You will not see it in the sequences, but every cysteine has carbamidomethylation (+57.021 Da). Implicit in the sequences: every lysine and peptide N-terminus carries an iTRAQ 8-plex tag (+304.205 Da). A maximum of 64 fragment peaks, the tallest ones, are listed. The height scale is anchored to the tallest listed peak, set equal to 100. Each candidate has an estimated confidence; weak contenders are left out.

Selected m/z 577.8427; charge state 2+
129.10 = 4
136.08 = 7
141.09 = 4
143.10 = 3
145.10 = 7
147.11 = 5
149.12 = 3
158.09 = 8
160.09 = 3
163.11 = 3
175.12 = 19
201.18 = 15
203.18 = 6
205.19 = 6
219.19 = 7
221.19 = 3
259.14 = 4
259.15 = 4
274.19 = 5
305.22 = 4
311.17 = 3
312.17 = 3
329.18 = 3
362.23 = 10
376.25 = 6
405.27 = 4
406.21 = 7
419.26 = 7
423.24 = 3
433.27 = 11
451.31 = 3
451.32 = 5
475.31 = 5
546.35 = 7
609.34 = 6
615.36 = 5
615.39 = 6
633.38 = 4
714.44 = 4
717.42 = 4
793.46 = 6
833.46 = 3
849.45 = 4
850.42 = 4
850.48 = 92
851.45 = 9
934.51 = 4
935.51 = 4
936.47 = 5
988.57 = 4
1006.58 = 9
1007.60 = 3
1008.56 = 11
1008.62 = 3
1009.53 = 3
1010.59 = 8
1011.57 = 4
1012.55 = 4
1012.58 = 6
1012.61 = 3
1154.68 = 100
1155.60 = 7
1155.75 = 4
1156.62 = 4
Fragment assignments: 175.12 (y1 +R) | 423.24 (y3 +FT) | 609.34 (y5 +SV) | 793.46 (y7 +AI) | 362.23 (b1 +G) | 433.27 (b2 +A) | 546.35 (b3 +I) | 633.38 (b4 +S) | 259.14 (y2-17) | 406.21 (y3-17) | 615.39 (b4-18) | 714.44 (b5-18) | 405.27 (a2) | 1154.68 (parent)
Ranking:
1) GAISVFTR - near certain
Chemical formula: C45[13C]7H87N14[15N]O14
Calculated monoisotopic mass: 1153.6762 Da
Precursor mass error: -4.6 ppm
Matched intensity: 36%
Backbone bonds with an ion: 6 of 7
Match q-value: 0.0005

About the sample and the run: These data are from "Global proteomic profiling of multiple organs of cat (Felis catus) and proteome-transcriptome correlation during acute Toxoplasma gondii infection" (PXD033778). The sample material stems from Felis catus. Sample conditions: time: 7 days post-infection. The digesting enzyme was trypsin. Recorded on TripleTOF 5600.